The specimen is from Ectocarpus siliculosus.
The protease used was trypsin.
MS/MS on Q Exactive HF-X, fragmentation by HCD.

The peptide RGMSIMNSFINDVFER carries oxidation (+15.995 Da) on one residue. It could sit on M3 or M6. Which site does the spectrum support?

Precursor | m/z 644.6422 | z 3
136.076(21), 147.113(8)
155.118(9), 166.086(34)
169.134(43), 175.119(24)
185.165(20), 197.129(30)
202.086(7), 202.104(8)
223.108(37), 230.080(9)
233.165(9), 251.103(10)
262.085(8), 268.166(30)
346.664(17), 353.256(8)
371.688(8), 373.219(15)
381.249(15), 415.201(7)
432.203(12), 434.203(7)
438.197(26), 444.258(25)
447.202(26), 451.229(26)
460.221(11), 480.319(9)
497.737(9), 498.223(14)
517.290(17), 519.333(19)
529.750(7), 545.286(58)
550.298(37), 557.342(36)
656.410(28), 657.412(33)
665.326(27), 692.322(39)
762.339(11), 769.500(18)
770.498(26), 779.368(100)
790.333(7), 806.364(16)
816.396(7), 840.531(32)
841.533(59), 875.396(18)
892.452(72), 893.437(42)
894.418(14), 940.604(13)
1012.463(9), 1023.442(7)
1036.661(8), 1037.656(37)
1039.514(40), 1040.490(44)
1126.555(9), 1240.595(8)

Take b4 at 432.203 and b5 at 545.286: this evidence fits M6 and not M3. Site assignment: M6 (RGMSIM[Oxidation]NSFINDVFER).

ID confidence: 99%
Peak assignments:
- 779.368: y6
- 892.452: y7
- 545.286: b5
- 1039.514: y8
- 692.322: b6
- 550.298: y4
- 665.326: y5
- 447.202: b8^2
- 451.229: y3
- 438.197: b8-18^2
- 175.119: y1
- 517.290: a5
- 346.664: b6^2
- 806.364: b7
- 432.203: b4
- 762.339: y6-17
- 1126.555: y9
- 1240.595: y10
- 262.085: internal M[Oxidation]N
- 1023.442: b9-17
- 434.203: y3-17
Probable co-eluting peptide: SYPVALVLAPTR, 2+, precursor 643.88. Ions: b2 251.103, y3 373.219, y4 444.258, y5 557.342, y6 656.410, y8 840.531